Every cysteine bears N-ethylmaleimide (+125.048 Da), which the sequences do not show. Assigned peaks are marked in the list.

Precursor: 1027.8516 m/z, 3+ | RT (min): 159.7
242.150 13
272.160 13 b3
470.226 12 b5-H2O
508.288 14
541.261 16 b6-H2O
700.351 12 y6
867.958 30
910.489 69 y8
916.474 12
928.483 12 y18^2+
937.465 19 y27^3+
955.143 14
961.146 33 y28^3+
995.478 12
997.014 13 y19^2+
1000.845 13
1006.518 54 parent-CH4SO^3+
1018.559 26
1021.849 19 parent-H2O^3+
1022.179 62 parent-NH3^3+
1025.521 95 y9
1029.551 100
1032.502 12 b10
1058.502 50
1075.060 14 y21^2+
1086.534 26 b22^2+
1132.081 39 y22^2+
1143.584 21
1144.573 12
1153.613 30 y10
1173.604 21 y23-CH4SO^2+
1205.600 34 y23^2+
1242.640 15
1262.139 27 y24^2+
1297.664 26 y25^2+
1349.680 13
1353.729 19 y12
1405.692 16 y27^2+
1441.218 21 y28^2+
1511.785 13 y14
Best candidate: TVASEALM(+15.99)NVGHTATASASLKDPLTSTTYK, very strong, 99%
Formula: C131H217N35O48S; Theoretical neutral mass: 3080.5336 Da; Mass error: -0.2 ppm; Explained intensity: 68%; Backbone bonds with an ion: 16 of 29; Protein: IP14884p (Q058V7); Location: 525-554; Species: Drosophila melanogaster; Residues whose order the peaks leave open: T1-V2, S4-E5, T13-A16, S17-A18, S19-L20, P23-L24, T25-K30

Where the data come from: Sampled organism(s): Drosophila melanogaster. Digestion was done with trypsin. The spectra come from Q Exactive Plus, and fragmentation was by HCD.